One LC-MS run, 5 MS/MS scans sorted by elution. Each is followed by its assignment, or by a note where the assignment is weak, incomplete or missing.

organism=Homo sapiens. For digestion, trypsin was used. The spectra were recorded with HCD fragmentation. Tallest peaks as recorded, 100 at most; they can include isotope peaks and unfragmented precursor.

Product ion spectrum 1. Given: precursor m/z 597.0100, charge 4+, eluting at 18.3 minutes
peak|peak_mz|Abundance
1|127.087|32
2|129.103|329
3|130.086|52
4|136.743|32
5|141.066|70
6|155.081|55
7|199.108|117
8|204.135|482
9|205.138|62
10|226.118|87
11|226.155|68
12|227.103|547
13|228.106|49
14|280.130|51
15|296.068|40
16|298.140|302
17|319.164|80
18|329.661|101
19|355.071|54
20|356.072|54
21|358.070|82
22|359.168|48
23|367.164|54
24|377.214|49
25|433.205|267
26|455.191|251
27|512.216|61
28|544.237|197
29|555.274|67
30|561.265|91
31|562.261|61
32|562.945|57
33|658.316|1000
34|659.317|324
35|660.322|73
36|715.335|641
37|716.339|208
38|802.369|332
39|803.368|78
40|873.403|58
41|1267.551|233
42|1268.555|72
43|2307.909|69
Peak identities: 127.09 [internal-GP-CO]; 129.10 [y1-H2O]; 130.09 [y1-NH3]; 155.08 [internal-GP]; 199.11 [internal-PE-CO]; 204.14 [y2]; 205.14 [y2 M+1]; 226.12 [internal-PQ]; 226.16 [b2]; 227.10 [internal-PE]; 228.11 [internal-PE M+1]; 298.14 [b6-NH3++]; 319.16 [y3]; 329.66 [y6++]; 433.21 [y4]; 455.19 [internal-PQND]; 544.24 [y5-NH3]; 555.27 [b5]; 561.27 [y5]; 658.32 [y6]; 659.32 [y6 M+1]; 660.32 [y6 M+2]; 715.34 [y7]; 716.34 [y7 M+1]; 802.37 [y8]; 803.37 [y8 M+1]; 873.40 [y9]
Ranked matches: {"KPAEEGN[+0.9840]DSEEVPEASGPQNDGK": 0.75, "KPAEEGNDSEEVPEASGPQNDGK as its M+1 isotope": 0.15}
Deamidation and a 13C precursor both add about 1 Da.
From protein: Protein SSX2 (SSX2, Q16385); Taxon: Homo sapiens; Neutral mass: 2384.011 Da

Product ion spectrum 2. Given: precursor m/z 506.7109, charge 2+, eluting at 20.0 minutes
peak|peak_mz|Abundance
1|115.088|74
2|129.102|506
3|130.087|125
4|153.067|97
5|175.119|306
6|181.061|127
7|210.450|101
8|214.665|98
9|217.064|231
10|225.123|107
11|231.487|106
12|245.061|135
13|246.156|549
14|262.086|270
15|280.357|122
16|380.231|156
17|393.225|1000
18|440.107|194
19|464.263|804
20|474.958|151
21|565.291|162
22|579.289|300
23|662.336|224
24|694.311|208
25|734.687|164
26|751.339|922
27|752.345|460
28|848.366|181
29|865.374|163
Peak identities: 175.12 [y1]; 245.06 [b2-NH3]; 246.16 [y2]; 262.09 [b2]; 393.23 [y3]; 464.26 [y4]; 579.29 [y5]; 694.31 [y6]; 751.34 [y7]; 752.35 [y7 M+1]; 865.37 [y8]
Ranked matches: {"M[+15.9949]NGDDAFAR": 0.99}
Neutral mass: 1011.407 Da

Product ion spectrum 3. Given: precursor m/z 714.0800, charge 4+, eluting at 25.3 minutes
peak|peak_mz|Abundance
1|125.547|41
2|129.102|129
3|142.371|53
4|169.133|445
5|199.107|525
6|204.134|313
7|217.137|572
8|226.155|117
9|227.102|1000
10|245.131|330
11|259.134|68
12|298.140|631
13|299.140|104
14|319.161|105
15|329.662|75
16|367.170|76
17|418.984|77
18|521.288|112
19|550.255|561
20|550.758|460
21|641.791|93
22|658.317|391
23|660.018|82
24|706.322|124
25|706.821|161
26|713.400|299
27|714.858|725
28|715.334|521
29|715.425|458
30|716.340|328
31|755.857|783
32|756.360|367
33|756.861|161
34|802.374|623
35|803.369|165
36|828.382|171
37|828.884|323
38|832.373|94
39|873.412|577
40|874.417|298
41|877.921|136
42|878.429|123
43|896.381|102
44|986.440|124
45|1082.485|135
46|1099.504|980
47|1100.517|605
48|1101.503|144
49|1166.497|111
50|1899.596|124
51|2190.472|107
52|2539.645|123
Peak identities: 129.10 [y1-H2O]; 199.11 [internal-PE-CO]; 204.13 [y2]; 217.14 [a2]; 226.16 [internal-PK]; 227.10 [internal-PE]; 245.13 [b2]; 298.14 [internal-PAE]; 299.14 [internal-PAE M+1]; 319.16 [y3]; 329.66 [y6++]; 550.26 [y11++]; 550.76 [y11++ M+1]; 658.32 [y6]; 802.37 [y8]; 828.38 [b15++]; 828.88 [b15++ M+1]; 873.41 [y9]; 874.42 [y9 M+1]; 877.92 [b16++]; 878.43 [b16++ M+1]; 1082.49 [y11-NH3]; 1099.50 [y11]
Ranked matches: {"IMPKKPAEEGNDSEEVPEASGPQNDGK": 0.90}
From protein: Protein SSX2 (SSX2, Q16385); Taxon: Homo sapiens; Neutral mass: 2852.291 Da

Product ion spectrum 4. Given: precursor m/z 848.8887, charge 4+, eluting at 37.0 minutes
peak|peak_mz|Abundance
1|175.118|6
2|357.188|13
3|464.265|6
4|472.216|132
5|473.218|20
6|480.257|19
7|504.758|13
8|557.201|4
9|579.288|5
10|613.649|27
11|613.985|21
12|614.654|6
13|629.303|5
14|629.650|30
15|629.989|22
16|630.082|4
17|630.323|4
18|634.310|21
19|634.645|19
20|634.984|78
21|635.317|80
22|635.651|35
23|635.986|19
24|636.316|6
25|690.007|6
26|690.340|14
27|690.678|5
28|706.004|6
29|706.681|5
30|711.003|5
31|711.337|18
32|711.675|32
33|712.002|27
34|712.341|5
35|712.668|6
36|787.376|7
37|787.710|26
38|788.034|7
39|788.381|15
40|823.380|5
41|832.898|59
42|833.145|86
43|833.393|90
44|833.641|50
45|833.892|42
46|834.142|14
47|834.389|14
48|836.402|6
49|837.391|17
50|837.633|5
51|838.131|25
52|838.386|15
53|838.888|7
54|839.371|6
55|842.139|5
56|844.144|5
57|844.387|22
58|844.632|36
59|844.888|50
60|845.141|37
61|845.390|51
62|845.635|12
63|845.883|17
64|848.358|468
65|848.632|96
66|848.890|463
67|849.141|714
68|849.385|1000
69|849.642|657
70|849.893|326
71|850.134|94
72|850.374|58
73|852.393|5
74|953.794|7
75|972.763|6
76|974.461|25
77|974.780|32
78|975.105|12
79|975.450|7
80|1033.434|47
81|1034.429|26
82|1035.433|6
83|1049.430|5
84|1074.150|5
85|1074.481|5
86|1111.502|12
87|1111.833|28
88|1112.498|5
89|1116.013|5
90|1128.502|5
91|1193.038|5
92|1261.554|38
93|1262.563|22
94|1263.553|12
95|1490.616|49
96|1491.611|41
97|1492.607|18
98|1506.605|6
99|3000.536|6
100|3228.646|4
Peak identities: 175.12 [y1]; 357.19 [b3]; 472.22 [b4]; 473.22 [b4 M+1]; 480.26 [y4]; 504.76 [y8++]; 634.98 [y16+++]; 635.32 [y16+++ M+1]; 635.65 [y16+++ M+2]; 635.99 [y16+++ M+3]; 711.34 [y18+++]; 711.68 [y18+++ M+1]; 787.38 [y20+++]; 832.90 [prec-CH4SO++++]; 833.15 [prec-CH4SO++++ M+1]; 833.39 [prec-CH4SO++++ M+2]; 833.64 [prec-CH4SO++++ M+3]; 844.39 [prec-H2O++++]; 844.63 [prec-NH3++++]; 844.89 [prec-NH3++++ M+1]; 845.14 [prec-NH3++++ M+2]; 845.39 [prec-NH3++++ M+3]; 848.89 [prec++++]; 849.14 [prec++++ M+1]; 849.39 [prec++++ M+2]; 849.64 [prec++++ M+3]; 852.39 [y7]; 974.46 [y25+++]; 1033.43 [b9]; 1034.43 [b9 M+1]; 1035.43 [b9 M+2]; 1128.50 [b20++]; 1193.04 [b21++]; 1261.55 [b11]; 1262.56 [b11 M+1]; 1490.62 [b13]; 1491.61 [b13 M+1]; 1492.61 [b13 M+2]
Ranked matches: {"RAEDFQGNDLDNDPNRGNQVERPQM[+15.9949]TFGR": 0.90}
From protein: Protein SSX2 (SSX2, Q16385); Taxon: Homo sapiens; Neutral mass: 3391.526 Da

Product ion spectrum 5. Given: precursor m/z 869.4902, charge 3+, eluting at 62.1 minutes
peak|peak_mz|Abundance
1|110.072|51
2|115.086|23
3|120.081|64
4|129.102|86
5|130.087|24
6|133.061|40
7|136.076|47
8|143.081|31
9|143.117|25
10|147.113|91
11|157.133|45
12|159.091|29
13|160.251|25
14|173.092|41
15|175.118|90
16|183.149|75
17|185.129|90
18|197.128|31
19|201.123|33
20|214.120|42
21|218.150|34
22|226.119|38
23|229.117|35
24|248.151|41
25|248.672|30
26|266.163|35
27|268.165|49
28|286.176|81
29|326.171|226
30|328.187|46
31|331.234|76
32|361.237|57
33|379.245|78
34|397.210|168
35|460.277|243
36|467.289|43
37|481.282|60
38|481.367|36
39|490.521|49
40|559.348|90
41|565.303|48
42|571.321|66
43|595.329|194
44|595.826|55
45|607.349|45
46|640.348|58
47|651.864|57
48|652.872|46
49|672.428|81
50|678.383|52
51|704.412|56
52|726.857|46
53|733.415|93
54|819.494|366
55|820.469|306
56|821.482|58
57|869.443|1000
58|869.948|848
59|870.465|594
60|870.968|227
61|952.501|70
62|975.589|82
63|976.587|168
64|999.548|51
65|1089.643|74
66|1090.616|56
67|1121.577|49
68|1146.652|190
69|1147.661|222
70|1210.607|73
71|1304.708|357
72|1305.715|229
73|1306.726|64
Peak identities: 110.07 [immonium H]; 120.08 [immonium F]; 129.10 [y1-H2O]; 130.09 [y1-NH3]; 147.11 [y1]; 157.13 [internal-LA-CO]; 185.13 [internal-LA]; 201.12 [y2-NH3]; 218.15 [y2]; 229.12 [internal-LD]; 248.15 [b2-H2O]; 266.16 [b2]; 326.17 [internal-PLD]; 328.19 [internal-VLD]; 331.23 [y3]; 361.24 [b3-H2O]; 379.25 [b3]; 397.21 [internal-PLDA]; 460.28 [y4]; 481.28 [b9++]; 559.35 [y5]; 595.33 [b11++]; 595.83 [b11++ M+1]; 651.86 [b12++]; 672.43 [y6]; 704.41 [b6]; 819.49 [y7]; 975.59 [y9]; 1089.64 [y10]; 1146.65 [y11]; 1147.66 [y11 M+1]; 1304.71 [y13]; 1305.72 [y13 M+1]; 1306.73 [y13 M+2]
Ranked matches: {"HKIPLDASVLDIGTGNGVFLVELAK": 0.99}
From protein: EEF1A lysine methyltransferase 2 (EEF1AKMT2, Q5JPI9); Taxon: Homo sapiens; Neutral mass: 2605.449 Da